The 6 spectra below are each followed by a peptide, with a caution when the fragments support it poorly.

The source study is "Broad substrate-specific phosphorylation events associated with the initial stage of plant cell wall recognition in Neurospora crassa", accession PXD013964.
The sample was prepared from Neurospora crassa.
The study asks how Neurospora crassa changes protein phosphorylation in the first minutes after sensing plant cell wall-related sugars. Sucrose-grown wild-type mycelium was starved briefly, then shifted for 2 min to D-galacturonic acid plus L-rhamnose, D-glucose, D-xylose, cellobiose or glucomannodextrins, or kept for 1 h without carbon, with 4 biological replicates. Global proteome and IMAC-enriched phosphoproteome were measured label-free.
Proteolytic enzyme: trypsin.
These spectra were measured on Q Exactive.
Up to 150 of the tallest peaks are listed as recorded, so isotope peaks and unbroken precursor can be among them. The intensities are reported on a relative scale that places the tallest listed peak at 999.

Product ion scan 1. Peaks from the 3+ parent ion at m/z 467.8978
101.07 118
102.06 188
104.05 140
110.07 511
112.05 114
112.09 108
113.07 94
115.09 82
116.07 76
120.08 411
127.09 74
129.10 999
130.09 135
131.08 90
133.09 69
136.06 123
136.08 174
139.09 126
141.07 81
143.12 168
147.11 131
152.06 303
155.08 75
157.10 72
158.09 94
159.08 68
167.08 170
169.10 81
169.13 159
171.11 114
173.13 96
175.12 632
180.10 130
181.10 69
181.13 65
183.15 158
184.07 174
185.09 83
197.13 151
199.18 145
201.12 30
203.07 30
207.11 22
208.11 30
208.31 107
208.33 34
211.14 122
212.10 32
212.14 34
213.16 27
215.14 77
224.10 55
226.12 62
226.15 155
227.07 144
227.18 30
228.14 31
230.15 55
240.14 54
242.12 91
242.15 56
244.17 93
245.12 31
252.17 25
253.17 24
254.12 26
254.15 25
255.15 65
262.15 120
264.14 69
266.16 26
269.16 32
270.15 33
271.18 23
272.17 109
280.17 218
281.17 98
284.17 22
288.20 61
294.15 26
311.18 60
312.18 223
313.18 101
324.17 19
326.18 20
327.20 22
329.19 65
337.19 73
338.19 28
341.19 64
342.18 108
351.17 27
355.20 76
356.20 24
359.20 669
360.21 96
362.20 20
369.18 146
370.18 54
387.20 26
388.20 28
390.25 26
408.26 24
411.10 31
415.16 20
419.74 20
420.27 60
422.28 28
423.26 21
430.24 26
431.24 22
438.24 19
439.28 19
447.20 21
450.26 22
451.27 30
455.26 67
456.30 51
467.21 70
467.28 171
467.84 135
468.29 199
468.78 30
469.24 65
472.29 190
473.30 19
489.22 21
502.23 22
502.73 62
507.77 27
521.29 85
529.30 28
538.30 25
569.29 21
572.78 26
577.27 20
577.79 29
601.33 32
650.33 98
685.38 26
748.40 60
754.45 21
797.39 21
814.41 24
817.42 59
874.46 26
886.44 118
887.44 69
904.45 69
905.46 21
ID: LGTKSS[+79.9663]FELPSR
Probability: 0.80
Other contenders: LGTKS[+79.9663]SFELPSR [0.15]
These differ only in where the modification sits.
Peaks accounted for (top candidate): y1 (175.12), y2 (262.15), y3 (359.20), y3++ (180.10), y4 (472.29), y5 (601.33), y6 (748.40), b2 (171.11), y1-NH3 (158.09), y2-NH3 (245.12), y3-H2O (341.19), y3-NH3 (342.18), y4-NH3 (455.26), y4-NH3++ (228.14), y7-H3PO4 (817.42), y8-H3PO4 (904.45), b3-H2O (254.15), a2 (143.12), a3 (244.17), immonium E (102.06), immonium R-NH3 (112.09), immonium F (120.08), y3 iso1 (360.21), y8-H3PO4 iso1 (905.46)

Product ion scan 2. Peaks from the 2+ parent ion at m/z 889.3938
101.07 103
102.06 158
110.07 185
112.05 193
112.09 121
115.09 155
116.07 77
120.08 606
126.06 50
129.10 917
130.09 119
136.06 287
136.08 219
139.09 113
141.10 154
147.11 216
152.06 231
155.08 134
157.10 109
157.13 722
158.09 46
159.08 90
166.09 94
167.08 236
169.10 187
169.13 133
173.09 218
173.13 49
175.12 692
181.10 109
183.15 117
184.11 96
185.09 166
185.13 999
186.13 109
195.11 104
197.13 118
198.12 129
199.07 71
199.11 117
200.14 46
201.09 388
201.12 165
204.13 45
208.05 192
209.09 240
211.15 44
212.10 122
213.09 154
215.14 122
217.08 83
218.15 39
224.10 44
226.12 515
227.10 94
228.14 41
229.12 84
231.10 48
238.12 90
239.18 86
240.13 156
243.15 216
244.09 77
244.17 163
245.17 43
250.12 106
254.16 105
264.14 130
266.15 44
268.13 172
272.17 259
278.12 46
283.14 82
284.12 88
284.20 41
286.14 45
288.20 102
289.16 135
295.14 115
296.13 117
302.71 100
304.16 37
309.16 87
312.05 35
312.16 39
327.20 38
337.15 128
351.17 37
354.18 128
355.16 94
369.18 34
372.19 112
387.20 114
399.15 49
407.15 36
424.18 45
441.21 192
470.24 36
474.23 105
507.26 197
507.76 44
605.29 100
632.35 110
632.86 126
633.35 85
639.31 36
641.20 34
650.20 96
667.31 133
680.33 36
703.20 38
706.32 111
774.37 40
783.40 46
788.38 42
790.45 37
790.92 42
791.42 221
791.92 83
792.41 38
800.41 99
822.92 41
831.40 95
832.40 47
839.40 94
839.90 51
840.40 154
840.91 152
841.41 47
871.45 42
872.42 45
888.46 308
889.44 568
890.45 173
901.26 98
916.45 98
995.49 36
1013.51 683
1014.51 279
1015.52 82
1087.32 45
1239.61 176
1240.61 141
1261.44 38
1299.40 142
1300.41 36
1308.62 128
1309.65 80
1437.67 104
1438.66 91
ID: NKES[+79.9663]PEPPLTMSPDR
Probability: 0.99
Chemical formula: C71H117N20O29PS; Monoisotopic mass: 1776.7754 Da; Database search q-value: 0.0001
Peaks accounted for: y1 (175.12), y3 (387.20), y4 (474.23), y6 (706.32), y8 (916.45), y9 (1013.51), y9++ (507.26), y11 (1239.61), b2 (243.15), b3 (372.19), y1-NH3 (158.09), y9-H2O (995.49), y12-H3PO4 (1308.62), y13-H3PO4 (1437.67), b2-NH3 (226.12), b3-H2O (354.18), b3-NH3 (355.16), b4-H3PO4 (441.21), b6-H3PO4 (667.31), immonium E (102.06), immonium R-NH3 (112.09), y9++ iso1 (507.76), y9 iso1 (1014.51), y9 iso2 (1015.52), y11 iso1 (1240.61), y13-H3PO4 iso1 (1438.66)

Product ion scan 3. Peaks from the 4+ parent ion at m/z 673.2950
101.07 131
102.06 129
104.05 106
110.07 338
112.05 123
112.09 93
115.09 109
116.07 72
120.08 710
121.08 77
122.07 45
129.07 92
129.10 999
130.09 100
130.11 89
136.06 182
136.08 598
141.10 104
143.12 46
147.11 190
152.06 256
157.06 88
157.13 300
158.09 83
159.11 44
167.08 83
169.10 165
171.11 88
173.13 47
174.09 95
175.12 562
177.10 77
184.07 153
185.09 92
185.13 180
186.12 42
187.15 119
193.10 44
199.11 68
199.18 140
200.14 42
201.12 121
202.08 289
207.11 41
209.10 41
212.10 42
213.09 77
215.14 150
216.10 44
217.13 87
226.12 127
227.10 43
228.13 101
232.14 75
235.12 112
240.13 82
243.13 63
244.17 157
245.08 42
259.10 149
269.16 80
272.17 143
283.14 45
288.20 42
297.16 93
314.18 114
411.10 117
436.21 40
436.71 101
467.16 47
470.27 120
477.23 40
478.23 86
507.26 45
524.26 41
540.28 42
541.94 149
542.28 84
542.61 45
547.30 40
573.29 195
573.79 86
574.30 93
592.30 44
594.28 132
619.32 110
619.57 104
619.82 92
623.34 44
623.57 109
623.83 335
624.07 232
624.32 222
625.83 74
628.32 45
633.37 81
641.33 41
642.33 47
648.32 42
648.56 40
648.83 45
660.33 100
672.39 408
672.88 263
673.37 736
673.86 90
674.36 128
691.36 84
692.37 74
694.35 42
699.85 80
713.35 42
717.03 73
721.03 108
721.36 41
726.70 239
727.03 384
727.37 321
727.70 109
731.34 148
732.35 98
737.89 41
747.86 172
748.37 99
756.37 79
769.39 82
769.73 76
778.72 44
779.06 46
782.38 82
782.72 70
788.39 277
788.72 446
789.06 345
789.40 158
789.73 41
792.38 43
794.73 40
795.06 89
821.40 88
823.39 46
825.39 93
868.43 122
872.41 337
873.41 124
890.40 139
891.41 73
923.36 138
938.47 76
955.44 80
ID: NSGIYANGTGYGSS[+79.9663]VNLSHHSASSSR
Probability: 0.45
Other contenders: NSGIYANGTGYGS[+79.9663]SVNLSHHSASSSR [0.40]
These differ only in where the modification sits.
Peaks accounted for (top candidate): y1 (175.12), y4 (436.21), y5 (507.26), y6 (594.28), y7 (731.34), y9 (955.44), y12++ (641.33), b2 (202.08), b3 (259.10), y1-NH3 (158.09), y15-H3PO4++ (747.86), b2-H2O (184.07), a2 (174.09), immonium H (110.07), immonium R-NH3 (112.09), immonium Y (136.08)

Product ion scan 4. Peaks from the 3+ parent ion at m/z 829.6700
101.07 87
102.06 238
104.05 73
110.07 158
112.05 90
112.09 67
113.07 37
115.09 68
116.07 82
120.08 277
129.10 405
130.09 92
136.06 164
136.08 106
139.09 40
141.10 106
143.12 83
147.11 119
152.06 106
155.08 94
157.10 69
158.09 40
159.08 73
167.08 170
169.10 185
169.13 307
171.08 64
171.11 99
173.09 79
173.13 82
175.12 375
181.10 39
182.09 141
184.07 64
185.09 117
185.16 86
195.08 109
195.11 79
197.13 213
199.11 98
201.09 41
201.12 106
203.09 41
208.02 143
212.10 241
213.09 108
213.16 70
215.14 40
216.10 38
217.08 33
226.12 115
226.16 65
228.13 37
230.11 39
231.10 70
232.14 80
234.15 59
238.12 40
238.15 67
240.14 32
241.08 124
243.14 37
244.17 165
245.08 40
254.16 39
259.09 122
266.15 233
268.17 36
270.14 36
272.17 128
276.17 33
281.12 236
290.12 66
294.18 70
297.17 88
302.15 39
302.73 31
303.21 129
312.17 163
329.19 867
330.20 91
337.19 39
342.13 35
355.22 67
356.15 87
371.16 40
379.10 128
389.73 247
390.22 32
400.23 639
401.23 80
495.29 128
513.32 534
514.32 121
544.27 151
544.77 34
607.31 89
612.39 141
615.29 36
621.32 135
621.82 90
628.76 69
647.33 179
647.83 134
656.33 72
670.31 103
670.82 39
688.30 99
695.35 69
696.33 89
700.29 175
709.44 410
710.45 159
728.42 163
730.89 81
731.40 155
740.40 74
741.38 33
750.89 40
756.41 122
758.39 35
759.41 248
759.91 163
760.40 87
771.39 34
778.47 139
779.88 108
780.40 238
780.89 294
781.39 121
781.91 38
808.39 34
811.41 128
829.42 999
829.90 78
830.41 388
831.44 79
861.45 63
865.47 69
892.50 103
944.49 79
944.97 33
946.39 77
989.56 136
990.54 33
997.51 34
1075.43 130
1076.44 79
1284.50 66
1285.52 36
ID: KWDEEEEESS[+79.9663]APNS[+79.9663]PVLAPGR
Probability: 0.55
Other contenders: KWDEEEEES[+79.9663]SAPNS[+79.9663]PVLAPGR [0.35]
These differ only in where the modification sits.
Peaks accounted for (top candidate): y1 (175.12), y2 (232.14), y3 (329.19), y4 (400.23), y5 (513.32), y6 (612.39), y7 (709.44), y7++ (355.22), y10++ (544.27), b2++ (158.09), b5 (688.30), b7 (946.39), b8 (1075.43), y3-NH3 (312.17), y8-H3PO4++ (389.73), y9-H3PO4 (892.50), y10-H3PO4 (989.56), y10-H3PO4++ (495.29), b12-H3PO4++ (700.29), internal APG (226.12), internal PNS[+79.9663] (379.10), immonium E (102.06), immonium R-NH3 (112.09), y3 iso1 (330.20), y4 iso1 (401.23), y5 iso1 (514.32), y10++ iso1 (544.77), y7 iso1 (710.45), b8 iso1 (1076.44)

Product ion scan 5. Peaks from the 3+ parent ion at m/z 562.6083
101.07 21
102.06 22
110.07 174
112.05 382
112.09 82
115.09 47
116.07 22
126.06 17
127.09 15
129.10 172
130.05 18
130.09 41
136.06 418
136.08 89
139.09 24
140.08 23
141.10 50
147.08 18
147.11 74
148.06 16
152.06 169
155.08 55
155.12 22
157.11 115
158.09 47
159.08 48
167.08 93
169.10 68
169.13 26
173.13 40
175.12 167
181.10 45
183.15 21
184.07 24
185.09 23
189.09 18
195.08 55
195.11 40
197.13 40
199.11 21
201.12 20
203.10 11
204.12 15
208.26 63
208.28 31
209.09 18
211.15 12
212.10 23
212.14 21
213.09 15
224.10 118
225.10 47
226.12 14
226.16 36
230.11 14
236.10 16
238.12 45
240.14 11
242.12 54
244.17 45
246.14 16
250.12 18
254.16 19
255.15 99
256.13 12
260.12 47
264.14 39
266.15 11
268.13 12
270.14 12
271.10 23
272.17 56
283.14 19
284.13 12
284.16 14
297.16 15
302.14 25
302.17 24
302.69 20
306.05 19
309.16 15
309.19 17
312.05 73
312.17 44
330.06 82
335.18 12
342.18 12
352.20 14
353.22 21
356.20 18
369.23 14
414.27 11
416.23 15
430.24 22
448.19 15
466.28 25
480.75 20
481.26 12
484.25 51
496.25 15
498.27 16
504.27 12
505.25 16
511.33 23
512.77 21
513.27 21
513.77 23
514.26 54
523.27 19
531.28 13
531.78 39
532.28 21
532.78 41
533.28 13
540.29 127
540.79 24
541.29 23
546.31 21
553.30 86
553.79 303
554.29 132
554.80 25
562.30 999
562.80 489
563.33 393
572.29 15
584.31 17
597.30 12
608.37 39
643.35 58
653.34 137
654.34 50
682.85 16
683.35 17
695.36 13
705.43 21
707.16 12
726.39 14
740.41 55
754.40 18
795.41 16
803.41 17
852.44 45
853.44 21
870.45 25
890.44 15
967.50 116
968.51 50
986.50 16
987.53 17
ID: TT[+79.9663]PSTPSSAAPPPPVAK
Probability: 0.35
Other contenders: TTPST[+79.9663]PSSAAPPPPVAK [0.25]; TTPSTPSS[+79.9663]AAPPPPVAK [0.10]; TTPSTPS[+79.9663]SAAPPPPVAK [0.10]
These differ only in where the modification sits.
Peaks accounted for (top candidate): y1 (147.11), y4 (414.27), y5 (511.33), y6 (608.37), y7 (705.43), y7++ (353.22), y1-H2O (129.10), y1-NH3 (130.09), y2-NH3 (201.12), b2-H3PO4 (185.09)

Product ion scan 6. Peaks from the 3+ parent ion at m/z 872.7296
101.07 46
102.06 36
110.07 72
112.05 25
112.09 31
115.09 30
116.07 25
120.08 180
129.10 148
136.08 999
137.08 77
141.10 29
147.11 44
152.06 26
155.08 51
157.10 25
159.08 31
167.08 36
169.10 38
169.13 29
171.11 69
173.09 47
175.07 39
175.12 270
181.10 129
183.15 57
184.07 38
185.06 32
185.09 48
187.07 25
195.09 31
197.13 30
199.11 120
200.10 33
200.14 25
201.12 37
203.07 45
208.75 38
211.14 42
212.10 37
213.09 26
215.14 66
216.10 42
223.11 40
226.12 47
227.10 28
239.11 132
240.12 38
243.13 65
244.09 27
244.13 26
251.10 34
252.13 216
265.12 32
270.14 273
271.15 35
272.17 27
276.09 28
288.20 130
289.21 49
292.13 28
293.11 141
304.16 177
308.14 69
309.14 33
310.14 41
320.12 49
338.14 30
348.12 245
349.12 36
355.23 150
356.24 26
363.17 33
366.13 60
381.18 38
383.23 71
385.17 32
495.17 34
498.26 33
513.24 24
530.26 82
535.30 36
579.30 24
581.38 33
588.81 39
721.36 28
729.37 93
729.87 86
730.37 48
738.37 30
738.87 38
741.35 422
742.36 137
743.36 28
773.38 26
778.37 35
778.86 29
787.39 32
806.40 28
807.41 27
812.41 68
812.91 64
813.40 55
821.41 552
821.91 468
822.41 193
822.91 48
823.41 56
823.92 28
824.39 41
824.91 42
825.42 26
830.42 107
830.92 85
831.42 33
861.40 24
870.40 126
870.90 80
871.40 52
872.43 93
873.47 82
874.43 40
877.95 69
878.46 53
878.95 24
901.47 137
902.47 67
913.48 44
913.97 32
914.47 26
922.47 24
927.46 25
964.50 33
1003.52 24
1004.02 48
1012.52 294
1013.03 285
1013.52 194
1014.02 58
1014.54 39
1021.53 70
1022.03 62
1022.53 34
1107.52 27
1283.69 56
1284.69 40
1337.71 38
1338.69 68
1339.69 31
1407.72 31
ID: DSYEPTAIPSPPRPWT[+79.9663]PNPEER
Probability: 0.98
Chemical formula: C113H167N30O40P; Monoisotopic mass: 2615.1693 Da
Peaks accounted for: y1 (175.12), y2 (304.16), y4 (530.26), y6 (741.35), y12++ (778.37), y14++ (870.40), b2 (203.07), b3 (366.13), b4 (495.17), y4-NH3 (513.24), y7-H3PO4 (824.39), y9-H3PO4 (1107.52), y12-H3PO4++ (729.37), y14-H3PO4++ (821.41), y14-H2O++ (861.40), y15-H3PO4++ (877.95), y16-H3PO4++ (913.48), y18-H3PO4++ (1012.52), b2-H2O (185.06), b3-H2O (348.12), a2 (175.07), a3 (338.14), internal TA-H2O (155.08), internal PS-CO (157.10), internal PS-H2O (167.08), internal PT-CO (171.11), internal TA (173.09), internal PT-H2O (181.10), internal IP-CO (183.15), internal PS (185.09), internal PT (199.11), internal IP (211.14), internal PN (212.10), internal SY-CO (223.11), internal EP (227.10), internal SY (251.10), internal PTA-H2O (252.13), internal YE-CO (265.12), internal PTA (270.14), internal YE (293.11), internal PTAI (383.23), internal PSPPR (535.30), immonium E (102.06), immonium R-NH3 (112.09), immonium Y (136.08), immonium Y iso1 (137.08), internal PTA iso1 (271.15), b3-H2O iso1 (349.12), y12-H3PO4++ iso1 (729.87), y12-H3PO4++ iso2 (730.37), y6 iso1 (742.36), y6 iso2 (743.36), y12++ iso1 (778.86), y14-H3PO4++ iso1 (821.91), y14-H3PO4++ iso2 (822.41), y14-H3PO4++ iso3 (822.91), y14++ iso1 (870.90), y14++ iso2 (871.40), y18-H3PO4++ iso1 (1013.03), y18-H3PO4++ iso2 (1013.52), y18-H3PO4++ iso3 (1014.02)